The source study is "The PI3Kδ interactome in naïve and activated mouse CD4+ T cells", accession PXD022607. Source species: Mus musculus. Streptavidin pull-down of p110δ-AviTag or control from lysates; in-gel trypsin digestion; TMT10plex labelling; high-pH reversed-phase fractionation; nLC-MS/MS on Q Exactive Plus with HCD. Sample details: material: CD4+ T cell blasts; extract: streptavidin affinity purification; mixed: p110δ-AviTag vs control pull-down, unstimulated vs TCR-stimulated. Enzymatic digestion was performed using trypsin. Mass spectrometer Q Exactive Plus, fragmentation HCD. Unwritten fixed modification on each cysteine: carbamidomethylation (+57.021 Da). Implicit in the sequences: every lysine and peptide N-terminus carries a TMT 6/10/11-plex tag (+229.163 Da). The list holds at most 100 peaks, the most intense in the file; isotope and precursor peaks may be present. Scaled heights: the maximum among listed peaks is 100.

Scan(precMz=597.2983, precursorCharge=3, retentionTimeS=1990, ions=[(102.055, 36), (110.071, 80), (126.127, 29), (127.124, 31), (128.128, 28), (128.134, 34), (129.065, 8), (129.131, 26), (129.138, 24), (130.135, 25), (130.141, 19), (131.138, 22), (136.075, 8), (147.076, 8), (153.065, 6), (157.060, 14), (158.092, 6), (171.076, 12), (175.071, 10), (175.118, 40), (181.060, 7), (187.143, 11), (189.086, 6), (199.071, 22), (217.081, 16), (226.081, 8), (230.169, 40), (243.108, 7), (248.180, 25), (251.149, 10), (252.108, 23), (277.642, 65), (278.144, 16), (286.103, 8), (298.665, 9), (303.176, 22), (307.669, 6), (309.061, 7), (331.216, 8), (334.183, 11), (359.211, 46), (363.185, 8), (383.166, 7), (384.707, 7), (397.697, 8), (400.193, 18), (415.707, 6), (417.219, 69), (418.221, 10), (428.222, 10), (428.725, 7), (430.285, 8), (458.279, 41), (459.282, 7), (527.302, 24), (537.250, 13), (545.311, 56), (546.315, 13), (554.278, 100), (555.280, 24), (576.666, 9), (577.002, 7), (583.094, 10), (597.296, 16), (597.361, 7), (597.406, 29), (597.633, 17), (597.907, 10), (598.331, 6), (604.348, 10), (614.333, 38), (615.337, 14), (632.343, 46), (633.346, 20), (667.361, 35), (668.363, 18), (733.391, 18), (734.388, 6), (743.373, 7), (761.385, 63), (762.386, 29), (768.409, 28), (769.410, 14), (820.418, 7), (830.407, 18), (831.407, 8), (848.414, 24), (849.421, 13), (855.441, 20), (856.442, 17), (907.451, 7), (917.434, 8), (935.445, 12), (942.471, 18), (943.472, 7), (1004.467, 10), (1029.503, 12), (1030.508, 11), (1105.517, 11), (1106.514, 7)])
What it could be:
1) EVSSESSSTLHNQR (99%)
Share of listed intensity explained: 89%; Bonds covered: 13 of 13
Annotated peaks: y4 (554.278), Imm-H (110.071), y3 (417.219), y4^2+ (277.642), b5 (761.385), b3 (545.311), b1 (359.211), b4 (632.343), b2 (458.279), y1 (175.118), tag ion (230.169), b4-H2O (614.333), Imm-E (102.055), y5 (667.361), reporter ion (128.134), reporter ion (127.124), reporter ion (126.127), b5 isotope (762.386), y6 (768.409), reporter ion (128.128), reporter ion (129.131), reporter ion (130.135), y4 isotope (555.280), reporter ion (129.138), b3-H2O (527.302), b6 (848.414), int HN (252.108), reporter ion (131.138), int SE-H2O (199.071), y2 (303.176), b4 isotope (633.346), y7 (855.441), reporter ion (130.141), y5 isotope (668.363), y8 (942.471), a5 (733.391), y3-NH3 (400.193), b6-H2O (830.407), precursor^3+ isotope (597.633), y7 isotope (856.442), precursor^3+ (597.296), int SE (217.081), y4^2+ isotope (278.144), int SS-H2O (157.060), b4-H2O isotope (615.337), y6 isotope (769.410), y4-NH3 (537.250), b3 isotope (546.315), b6 isotope (849.421), y9 (1029.503), int ST-H2O (171.076), b7 (935.445), y5^2+ (334.183), y9 isotope (1030.508), b9-H2O (1105.517), int SS (175.071), a4 (604.348), y7^2+ (428.222), b8-H2O (1004.467), int LH (251.149), y3 isotope (418.221), int SS-CO (147.076), a2 (430.285), b7-H2O (917.434), b6-H2O isotope (831.407), a1 (331.216), b9-H2O isotope (1106.514), b2 isotope (459.282), b5-H2O (743.373), y7^2+ isotope (428.725), a6 (820.418), y8 isotope (943.472), a7 (907.451), int NQ (243.108), y6^2+ (384.707), int ST (189.086), y1-NH3 (158.092)